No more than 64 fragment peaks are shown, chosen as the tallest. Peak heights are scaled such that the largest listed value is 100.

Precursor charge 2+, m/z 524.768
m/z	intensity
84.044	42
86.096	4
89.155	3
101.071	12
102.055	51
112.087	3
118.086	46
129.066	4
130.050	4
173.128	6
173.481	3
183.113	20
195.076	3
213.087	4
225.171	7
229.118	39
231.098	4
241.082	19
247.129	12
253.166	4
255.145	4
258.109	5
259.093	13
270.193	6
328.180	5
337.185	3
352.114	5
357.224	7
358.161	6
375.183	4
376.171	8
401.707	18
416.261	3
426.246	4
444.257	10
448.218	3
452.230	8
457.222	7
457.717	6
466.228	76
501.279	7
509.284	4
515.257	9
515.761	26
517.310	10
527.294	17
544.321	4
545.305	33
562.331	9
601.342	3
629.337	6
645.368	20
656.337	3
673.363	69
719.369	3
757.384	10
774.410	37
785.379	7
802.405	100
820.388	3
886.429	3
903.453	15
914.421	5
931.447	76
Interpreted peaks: 118.09 y1 | 247.13 y2 | 376.17 y3 | 270.19 b2 | 357.22 b3 | 444.26 b4 | 545.31 b5 | 673.36 b6 | 337.19 b6(2+) | 802.41 b7 | 401.71 b7(2+) | 931.45 b8 | 466.23 b8(2+) | 229.12 y2-H2O | 358.16 y3-H2O | 253.17 b2-NH3 | 426.25 b4-H2O | 527.29 b5-H2O | 656.34 b6-NH3 | 328.18 b6-H2O(2+) | 785.38 b7-NH3 | 914.42 b8-NH3 | 457.22 b8-H2O(2+) | 457.72 b8-NH3(2+) | 416.26 a4 | 517.31 a5 | 645.37 a6 | 774.41 a7 | 903.45 a8 | 515.76 p-H2O(2+) | 231.10 int(EE-CO) | 241.08 int(EE-H2O) | 258.11 int(QE) | 259.09 int(EE) | 84.04 imm E-H2O | 86.10 imm L/I | 101.07 imm Q | 102.06 imm E | 112.09 imm R-NH3
Best hit: RLSSTQEEV
Reliability: confident
Alternatives: none close
Modifications: none | Formula: C42H73N13O18 | Intensity explained: 86% | From protein: Centromere protein F (CENPF, P49454) | Taxon: Homo sapiens | Precursor neutral mass: 1047.521 Da | Stretches of unproven order: R1-L2

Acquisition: Species: Homo sapiens. Conditions of this sample: run type: fraction series; strain: SK-N-MC expressing HLA-A*02:01; material: cells; health: Ewing sarcoma; treatment: interferon gamma; dose: 100 IU/mL; time: 24 h; extract: HLA class I peptides (bb7.2 immunoprecipitation); fraction: 10. Protease: none. Spectra were acquired by HCD fragmentation; the instrument was Orbitrap Fusion.